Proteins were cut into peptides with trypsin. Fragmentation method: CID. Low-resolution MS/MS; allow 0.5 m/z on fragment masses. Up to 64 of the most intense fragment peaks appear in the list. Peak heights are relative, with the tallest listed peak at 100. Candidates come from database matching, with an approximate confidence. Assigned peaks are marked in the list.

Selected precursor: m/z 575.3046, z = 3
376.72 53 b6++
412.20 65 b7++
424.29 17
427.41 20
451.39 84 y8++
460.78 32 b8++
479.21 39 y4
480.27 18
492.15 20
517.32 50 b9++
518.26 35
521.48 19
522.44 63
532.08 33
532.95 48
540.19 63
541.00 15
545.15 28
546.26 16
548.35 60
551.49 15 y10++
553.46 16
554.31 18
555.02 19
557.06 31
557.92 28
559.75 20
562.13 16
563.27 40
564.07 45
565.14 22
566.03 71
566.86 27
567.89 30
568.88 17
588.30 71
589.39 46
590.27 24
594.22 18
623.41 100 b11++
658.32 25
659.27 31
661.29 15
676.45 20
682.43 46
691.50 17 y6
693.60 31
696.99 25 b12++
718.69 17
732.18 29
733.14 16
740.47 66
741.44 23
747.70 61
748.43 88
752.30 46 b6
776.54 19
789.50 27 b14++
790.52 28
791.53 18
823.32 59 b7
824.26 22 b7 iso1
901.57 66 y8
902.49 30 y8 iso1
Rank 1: HEDLQEAPLLVFANK (near certain)
Modified residues: none | Matched intensity: 32% | Backbone bonds with an ion: 8 of 14 | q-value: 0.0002 | Precursor neutral mass: 1722.892 Da